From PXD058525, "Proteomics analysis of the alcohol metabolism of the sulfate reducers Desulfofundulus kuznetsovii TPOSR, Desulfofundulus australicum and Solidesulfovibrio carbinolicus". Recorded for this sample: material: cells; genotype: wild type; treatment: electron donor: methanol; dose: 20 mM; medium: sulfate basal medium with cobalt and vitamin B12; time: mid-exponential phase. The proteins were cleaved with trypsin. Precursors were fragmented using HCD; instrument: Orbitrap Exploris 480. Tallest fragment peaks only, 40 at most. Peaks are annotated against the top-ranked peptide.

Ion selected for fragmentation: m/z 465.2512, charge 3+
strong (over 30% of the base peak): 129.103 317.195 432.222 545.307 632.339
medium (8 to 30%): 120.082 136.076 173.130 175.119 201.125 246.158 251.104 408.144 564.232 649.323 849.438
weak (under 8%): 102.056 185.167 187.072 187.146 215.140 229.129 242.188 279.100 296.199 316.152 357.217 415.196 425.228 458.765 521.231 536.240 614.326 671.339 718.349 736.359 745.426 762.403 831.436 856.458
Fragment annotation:
175.119 → y1
246.158 → y2
317.195 → y3
432.222 → y4
545.307 → y5
632.339 → y6
745.426 → y7
242.188 → b2
357.217 → b3
649.323 → b5
762.403 → b6
849.438 → b7
425.228 → b7++
229.129 → y2-NH3
415.196 → y4-NH3
614.326 → y6-H2O
856.458 → y8-H2O
831.436 → b7-H2O
173.130 → int. LS-CO
187.072 → int. DA
201.125 → int. LS
251.104 → int. DY-CO
279.100 → int. DY
316.152 → int. SLD
408.144 → int. DYE
521.231 → int. DYEL
536.240 → int. KDYE
102.056 → immonium E
136.076 → immonium Y
Match: LKDYELSLDAAR
Estimated confidence: very strong
Mods: none | Chemical formula: C61H100N16O21 | Monoisotopic mass: 1392.7249 Da | Precursor mass error: +4.9 ppm | Intensity explained: 84% | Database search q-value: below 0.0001